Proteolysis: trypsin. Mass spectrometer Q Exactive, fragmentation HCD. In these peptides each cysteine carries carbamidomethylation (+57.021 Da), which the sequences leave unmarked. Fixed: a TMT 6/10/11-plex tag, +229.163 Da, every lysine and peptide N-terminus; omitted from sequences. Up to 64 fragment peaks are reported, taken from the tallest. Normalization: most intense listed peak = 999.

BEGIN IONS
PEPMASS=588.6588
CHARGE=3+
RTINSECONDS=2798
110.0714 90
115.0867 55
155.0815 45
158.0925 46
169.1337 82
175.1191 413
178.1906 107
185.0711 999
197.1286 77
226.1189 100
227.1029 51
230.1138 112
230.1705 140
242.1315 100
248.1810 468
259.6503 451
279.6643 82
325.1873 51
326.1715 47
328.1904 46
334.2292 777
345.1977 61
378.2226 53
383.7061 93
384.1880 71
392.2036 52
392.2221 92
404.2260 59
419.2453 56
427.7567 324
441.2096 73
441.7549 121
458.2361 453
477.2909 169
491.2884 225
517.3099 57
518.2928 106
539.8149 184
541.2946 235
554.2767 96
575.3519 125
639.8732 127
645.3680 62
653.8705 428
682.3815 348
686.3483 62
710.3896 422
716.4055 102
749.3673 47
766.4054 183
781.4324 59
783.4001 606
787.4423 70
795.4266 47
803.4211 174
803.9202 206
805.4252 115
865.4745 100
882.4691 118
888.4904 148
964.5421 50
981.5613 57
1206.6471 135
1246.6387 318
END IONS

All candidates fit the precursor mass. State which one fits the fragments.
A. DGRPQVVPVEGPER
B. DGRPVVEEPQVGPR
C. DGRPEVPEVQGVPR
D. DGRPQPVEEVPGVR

A
Totals of matched b and y ions: 19 for A, 7 for B, 7 for C and 8 for D.

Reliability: almost certain, 99%
Peaks accounted for:
mz,ion
175.1191,y1
458.2361,y4
686.3483,y6
783.4001,y7
392.2036,y7 2+
882.4691,y8
1206.6471,y11
710.3896,y13 2+
345.1977,b1
279.6643,b3 2+
328.1904,b4 2+
392.2221,b5 2+
441.7549,b6 2+
981.5613,b7
491.2884,b7 2+
539.8149,b8 2+
653.8705,b10 2+
682.3815,b11 2+
795.4266,b13 2+
158.0925,y1-NH3
384.1880,y3-NH3
441.2096,y4-NH3
541.2946,b3-NH3
766.4054,b5-NH3
383.7061,b5-NH3 2+
865.4745,b6-NH3
964.5421,b7-NH3
155.0815,GP internal
169.1337,VP-CO internal
197.1286,VP internal
226.1189,PQ internal
227.1029,PE internal
325.1873,PQV internal
326.1715,PVE internal
230.1705,whole tag